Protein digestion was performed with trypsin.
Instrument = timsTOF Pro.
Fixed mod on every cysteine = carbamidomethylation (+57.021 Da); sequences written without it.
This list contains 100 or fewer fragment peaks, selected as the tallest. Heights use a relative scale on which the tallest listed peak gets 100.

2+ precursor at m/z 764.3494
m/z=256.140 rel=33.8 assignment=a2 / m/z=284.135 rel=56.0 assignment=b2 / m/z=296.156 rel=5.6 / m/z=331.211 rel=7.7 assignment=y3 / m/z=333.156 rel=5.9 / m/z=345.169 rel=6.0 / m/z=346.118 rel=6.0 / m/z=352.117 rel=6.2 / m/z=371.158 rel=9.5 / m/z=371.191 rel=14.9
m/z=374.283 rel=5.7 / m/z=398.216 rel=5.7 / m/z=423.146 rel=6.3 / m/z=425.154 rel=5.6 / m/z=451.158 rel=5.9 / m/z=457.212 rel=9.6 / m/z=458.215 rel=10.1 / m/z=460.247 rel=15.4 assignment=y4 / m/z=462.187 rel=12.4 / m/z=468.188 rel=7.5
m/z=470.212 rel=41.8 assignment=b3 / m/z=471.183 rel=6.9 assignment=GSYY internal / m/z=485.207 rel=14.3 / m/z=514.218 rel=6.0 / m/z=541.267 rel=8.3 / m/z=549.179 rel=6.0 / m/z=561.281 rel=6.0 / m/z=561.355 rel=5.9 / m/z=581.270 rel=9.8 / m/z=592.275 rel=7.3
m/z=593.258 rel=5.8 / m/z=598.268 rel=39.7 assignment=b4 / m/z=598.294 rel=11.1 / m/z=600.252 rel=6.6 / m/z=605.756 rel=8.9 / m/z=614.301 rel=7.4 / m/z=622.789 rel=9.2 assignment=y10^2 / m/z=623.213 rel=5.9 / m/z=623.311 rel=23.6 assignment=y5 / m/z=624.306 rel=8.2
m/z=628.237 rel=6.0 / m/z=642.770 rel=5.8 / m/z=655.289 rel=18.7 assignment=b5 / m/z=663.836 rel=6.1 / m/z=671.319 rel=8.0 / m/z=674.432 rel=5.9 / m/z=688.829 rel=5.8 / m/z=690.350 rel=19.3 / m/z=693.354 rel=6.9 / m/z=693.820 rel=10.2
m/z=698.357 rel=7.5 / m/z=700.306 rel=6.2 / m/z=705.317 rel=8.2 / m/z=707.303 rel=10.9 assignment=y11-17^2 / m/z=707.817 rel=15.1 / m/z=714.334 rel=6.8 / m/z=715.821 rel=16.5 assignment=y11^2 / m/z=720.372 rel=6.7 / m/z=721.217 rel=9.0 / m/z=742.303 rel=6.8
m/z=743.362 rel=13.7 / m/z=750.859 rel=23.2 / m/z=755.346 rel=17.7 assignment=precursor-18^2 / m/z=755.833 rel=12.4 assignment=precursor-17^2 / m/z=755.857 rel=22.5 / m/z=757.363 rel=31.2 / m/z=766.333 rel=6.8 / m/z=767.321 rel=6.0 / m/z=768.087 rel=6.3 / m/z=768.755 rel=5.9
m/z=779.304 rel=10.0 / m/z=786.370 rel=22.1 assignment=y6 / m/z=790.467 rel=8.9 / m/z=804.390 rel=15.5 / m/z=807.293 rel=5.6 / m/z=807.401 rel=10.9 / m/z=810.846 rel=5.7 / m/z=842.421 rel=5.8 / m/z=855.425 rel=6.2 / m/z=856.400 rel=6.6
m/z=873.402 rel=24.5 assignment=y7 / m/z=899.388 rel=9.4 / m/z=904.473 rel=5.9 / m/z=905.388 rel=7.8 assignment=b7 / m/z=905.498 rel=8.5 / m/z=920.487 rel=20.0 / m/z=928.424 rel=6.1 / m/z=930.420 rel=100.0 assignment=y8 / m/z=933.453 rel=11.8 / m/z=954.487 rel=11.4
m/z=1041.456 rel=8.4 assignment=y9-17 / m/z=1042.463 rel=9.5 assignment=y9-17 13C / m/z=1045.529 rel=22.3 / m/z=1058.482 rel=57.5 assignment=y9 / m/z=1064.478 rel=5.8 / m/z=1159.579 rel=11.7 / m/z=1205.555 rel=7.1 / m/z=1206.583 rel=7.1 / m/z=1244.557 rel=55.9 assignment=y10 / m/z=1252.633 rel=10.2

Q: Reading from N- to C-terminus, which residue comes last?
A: It is arginine (R).

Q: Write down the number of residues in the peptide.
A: Residues: 12.

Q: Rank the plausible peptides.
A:
  PWWQGSYYEVGR (confidence 99%)

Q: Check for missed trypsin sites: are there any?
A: None present.